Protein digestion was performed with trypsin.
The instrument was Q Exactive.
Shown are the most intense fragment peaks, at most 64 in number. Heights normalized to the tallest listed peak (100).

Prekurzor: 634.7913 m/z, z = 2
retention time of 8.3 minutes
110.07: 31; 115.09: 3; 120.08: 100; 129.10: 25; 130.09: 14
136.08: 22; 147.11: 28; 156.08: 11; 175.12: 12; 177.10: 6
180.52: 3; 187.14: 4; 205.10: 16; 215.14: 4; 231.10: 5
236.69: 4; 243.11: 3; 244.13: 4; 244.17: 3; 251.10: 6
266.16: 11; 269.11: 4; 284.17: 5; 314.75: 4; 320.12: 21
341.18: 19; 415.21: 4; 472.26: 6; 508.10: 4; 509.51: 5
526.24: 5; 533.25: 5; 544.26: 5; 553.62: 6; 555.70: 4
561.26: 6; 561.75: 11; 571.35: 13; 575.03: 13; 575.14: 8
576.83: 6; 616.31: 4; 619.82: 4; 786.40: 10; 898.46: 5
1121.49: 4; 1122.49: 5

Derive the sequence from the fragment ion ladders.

Precursor at m/z 634.7913 and 2+, hence neutral mass 1267.568 Da.

y series, reading in from the C-terminus, initial value water plus a proton (19.018):
y1 147.11: +128.09 = K
y2 284.17: +137.06 = H
y3 415.21: +131.04 = M
y4 544.26: +129.05 = E
y6 786.40: +242.14 = perhaps E + L/I, or K + N (order unknown)
y ion 1121.49: +335.09 = a gap, left open
What remains between the final y ion and the whole peptide (MH+)? 147.09 = F

b ions, from the N-terminus, starting at a proton (1.007):
b2 205.10: +204.09 = perhaps F + G (order unknown)
b3 320.12: +115.02 = D

Between the cleavages of b 205.10 and y 1121.49, by the precursor mass: 57.01 = G
Between the cleavages of b 320.12 and y 786.40, by the precursor mass: 163.06 = Y

From these steps alone: FGDY{242.14}EMHK.

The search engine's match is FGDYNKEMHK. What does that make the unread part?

242.14 = NK (calculated 242.138)
Its calculated mass is 1267.566 Da, and the precursor gives 1267.568.

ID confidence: 99%
Peak annotations:
| m/z | ion |
|---|---|
| 110.07 | immonium H |
| 120.08 | immonium F |
| 129.10 | y1-H2O |
| 130.09 | y1-NH3 |
| 136.08 | immonium Y |
| 147.11 | y1 |
| 177.10 | a2 |
| 205.10 | b2 |
| 266.16 | y2-H2O |
| 269.11 | int MH |
| 284.17 | y2 |
| 320.12 | b3 |
| 415.21 | y3 |
| 526.24 | y4-H2O |
| 544.26 | y4 |
| 561.26 | y9++ |
| 786.40 | y6 |
| 1121.49 | y9 |
| 1122.49 | y9 M+1 |